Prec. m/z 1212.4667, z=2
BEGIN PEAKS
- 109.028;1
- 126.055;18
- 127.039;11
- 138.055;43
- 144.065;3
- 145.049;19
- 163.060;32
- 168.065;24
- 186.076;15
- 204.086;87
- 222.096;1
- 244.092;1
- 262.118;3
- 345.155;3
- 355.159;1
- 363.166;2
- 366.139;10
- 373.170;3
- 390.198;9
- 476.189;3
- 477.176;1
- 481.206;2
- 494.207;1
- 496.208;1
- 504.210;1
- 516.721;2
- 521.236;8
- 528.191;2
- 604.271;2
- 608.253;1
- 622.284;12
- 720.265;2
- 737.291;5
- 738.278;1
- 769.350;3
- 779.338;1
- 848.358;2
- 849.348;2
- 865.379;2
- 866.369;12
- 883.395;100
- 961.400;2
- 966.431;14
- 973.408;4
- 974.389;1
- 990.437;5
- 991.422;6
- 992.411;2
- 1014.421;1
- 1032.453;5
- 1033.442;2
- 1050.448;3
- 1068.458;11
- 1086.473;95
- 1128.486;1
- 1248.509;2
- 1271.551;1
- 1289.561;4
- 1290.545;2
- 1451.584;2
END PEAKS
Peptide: N[Glycan:HexNAc2Hex7]FTMNEK
Assignment confidence: 90%
Chemical formula: C95H154N12O58S
Monoisotopic mass: 2422.9191 Da
Mass error: -0.1 ppm
Stretches of unproven order: none
Ions assigned:
- 390.20: y3
- 521.24: y4
- 622.28: y5
- 769.35: y6
- 262.12: b2
- 363.17: b3
- 494.21: b4
- 608.25: b5
- 737.29: b6
- 373.17: y3-NH3
- 504.21: y4-NH3
- 604.27: y5-H2O
- 345.16: b3-H2O
- 477.18: b4-NH3
- 720.27: b6-NH3
- 138.06: HexNAc fragment
- 144.07: HexNAc fragment
- 168.07: HexNAc-2H2O
- 186.08: HexNAc-H2O
- 204.09: HexNAc
- 366.14: HexHexNAc
- 528.19: Hex2HexNAc
- 883.40: Y0
- 1086.47: Y1
- 1289.56: Y2
- 244.09: internal NE

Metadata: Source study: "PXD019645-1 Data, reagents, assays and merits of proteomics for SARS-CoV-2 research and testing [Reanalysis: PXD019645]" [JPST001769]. The peptides come from proteins digested with trypsin. MS/MS acquired on Orbitrap Fusion Lumos.